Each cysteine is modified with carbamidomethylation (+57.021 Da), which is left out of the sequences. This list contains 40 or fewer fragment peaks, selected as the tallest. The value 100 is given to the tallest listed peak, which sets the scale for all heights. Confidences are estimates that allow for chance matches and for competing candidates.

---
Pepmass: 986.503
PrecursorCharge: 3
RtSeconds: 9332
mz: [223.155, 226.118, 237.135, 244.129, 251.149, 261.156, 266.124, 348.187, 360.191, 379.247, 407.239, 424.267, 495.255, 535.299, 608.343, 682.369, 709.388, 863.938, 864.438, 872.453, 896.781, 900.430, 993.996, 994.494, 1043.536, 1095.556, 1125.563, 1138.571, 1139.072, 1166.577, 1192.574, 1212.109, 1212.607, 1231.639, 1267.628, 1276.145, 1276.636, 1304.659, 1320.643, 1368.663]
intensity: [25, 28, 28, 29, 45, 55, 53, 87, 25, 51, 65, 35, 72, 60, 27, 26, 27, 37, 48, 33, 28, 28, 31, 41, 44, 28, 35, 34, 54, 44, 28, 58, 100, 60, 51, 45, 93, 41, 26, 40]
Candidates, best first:
- GVLHQFSGTETNRIWPYVYTLFSNK [90%]
Mods: none | Molecular formula: C138H201N35O38 | Share of listed intensity explained: 82% | Bond coverage: 12 of 24 | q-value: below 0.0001 | Species: Mus musculus | Observed mass: 2956.487 Da | Stretches of unproven order: G1-L3, S7-W15, P16-Y17, N24-K25
Annotated peaks: 223.155 [internal-LH-CO] | 244.129 [y(2)-NH3] | 251.149 [internal-LH] | 261.156 [y(2)] | 266.124 [internal-HQ] | 348.187 [y(3)] | 360.191 [internal-PYV] | 379.247 [a(4)] | 407.239 [b(4)] | 495.255 [y(4)] | 535.299 [b(5)] | 608.343 [y(5)] | 682.369 [b(6)] | 709.388 [y(6)] | 863.938 [b(15)^2] | 864.438 [b(15)^2 isotope] | 872.453 [y(7)] | 896.781 [y(22)^3] | 993.996 [b(17)^2] | 994.494 [b(17)^2 isotope] | 1043.536 [b(18)^2] | 1138.571 [y(19)^2] | 1139.072 [y(19)^2 isotope] | 1166.577 [b(20)-H2O^2] | 1212.109 [y(20)^2] | 1212.607 [y(20)^2 isotope] | 1231.639 [y(10)] | 1267.628 [y(21)-NH3^2] | 1276.145 [y(21)^2] | 1276.636 [y(21)^2 isotope]

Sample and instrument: organism=Mus musculus. Experimental condition: genotype: wild type. The digest was prepared with trypsin. How were the spectra acquired? On Q Exactive Plus, using HCD.